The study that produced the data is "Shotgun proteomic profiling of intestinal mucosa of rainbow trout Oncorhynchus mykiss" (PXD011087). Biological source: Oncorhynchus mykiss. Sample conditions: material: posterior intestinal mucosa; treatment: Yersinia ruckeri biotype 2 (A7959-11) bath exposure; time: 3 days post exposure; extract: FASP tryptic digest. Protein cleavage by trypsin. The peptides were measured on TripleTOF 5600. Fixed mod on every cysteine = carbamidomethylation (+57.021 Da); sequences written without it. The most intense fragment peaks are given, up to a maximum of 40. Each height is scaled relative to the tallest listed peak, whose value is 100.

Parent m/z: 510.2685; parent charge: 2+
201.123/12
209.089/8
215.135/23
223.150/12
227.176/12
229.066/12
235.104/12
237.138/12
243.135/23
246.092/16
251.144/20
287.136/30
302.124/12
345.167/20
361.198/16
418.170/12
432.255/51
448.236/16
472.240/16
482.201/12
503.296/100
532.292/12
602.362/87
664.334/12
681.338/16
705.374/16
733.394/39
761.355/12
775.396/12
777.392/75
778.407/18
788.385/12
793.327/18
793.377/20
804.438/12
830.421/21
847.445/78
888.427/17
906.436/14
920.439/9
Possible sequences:
#1 ATNMVASAVR, near certain, 99%
PTMs: none | Theoretical neutral mass: 1018.5230 Da | Precursor mass error: -0.5 ppm | Intensity explained: 46% | Order not fixed by the main ion series: A1-T2, S7-R10
Annotation: 432.255 y4; 503.296 y5; 602.362 y6; 733.394 y7; 847.445 y8; 287.136 b3; 418.170 b4; 830.421 y8-NH3; 246.092 int NM